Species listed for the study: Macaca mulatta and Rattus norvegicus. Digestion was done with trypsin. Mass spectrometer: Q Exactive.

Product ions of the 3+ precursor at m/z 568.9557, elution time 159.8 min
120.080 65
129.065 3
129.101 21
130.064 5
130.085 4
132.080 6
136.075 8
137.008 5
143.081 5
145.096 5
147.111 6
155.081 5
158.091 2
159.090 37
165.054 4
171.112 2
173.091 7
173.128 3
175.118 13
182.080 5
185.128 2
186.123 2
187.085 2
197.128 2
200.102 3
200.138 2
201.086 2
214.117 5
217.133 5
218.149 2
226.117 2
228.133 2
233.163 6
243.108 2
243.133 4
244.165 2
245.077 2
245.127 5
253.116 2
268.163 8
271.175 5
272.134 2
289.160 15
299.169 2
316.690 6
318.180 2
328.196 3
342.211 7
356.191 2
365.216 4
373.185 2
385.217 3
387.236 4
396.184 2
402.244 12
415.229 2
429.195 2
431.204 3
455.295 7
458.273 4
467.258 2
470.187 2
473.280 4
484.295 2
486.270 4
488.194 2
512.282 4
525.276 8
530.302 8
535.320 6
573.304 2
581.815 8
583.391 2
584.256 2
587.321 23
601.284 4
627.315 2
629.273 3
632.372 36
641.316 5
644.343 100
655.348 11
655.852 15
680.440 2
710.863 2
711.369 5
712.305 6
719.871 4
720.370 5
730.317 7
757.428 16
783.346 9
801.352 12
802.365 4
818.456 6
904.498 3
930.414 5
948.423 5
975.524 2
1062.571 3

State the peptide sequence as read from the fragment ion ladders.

Precursor neutral mass is 1703.845 Da (m/z 568.9557, charge state 3+).

y ladder, read from the C-terminal end, beginning with water plus a proton (19.018):
y1 175.118: +156.100 = R
y? 289.160: +114.042 = maybe N, or G + G
y? 402.244: +113.084 = L/I
y? 473.280: +71.036 = A
y? 530.302: +57.022 = G
y? 587.321: +57.019 = G
y? 644.343: +57.022 = G
y? 757.428: +113.085 = L/I
y? 904.498: +147.070 = F
y? 975.524: +71.026 = A
Delta mass, final y ion to intact peptide (MH+): 729.33 = residues left unassigned

Starting from a proton (1.007), the b series reads from the N-terminus:
b2 173.091: +172.084 = perhaps A + T (order unknown)
b? 488.194: +315.103 = perhaps E + W (order unknown)
b? 601.284: +113.090 = L/I
b? 730.317: +129.033 = E
b? 801.352: +71.035 = A
b? 948.423: +147.071 = F

Sequence with mass gaps: <172.084><315.103>LEAFLGGGAL<114.042>R. L is written for L/I.

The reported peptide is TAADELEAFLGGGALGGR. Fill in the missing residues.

Gap 172.084 -> TA (172.085)
Gap 315.103 -> ADE (315.107)
Gap 114.042 -> GG (114.043)
Its calculated mass is 1703.848 Da, and the precursor gives 1703.845.

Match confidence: 99%
Peak labels: 120.080 imm(F) | 129.065 GA internal | 143.081 AA internal | 145.096 a2 | 155.081 b2-H2O | 158.091 y1-NH3 | 171.112 LG internal | 173.091 b2 | 175.118 y1 | 185.128 AL internal | 201.086 EA internal | 226.117 b3-H2O | 228.133 LGG internal | 243.108 GGGA internal | 243.133 EL internal | 245.077 DE internal | 272.134 y3-NH3 | 289.160 y3 | 299.169 GGAL internal | 318.180 FLG internal | 385.217 y4-NH3 | 402.244 y4 | 429.195 ADEL internal | 470.187 b5-H2O | 473.280 y5 | 488.194 b5 | 530.302 y6 | 587.321 y7 | 601.284 b6 | 627.315 y8-NH3 | 644.343 y8 | 712.305 b7-H2O | 730.317 b7 | 757.428 y9 | 783.346 b8-H2O | 801.352 b8 | 904.498 y10 | 930.414 b9-H2O | 948.423 b9 | 975.524 y11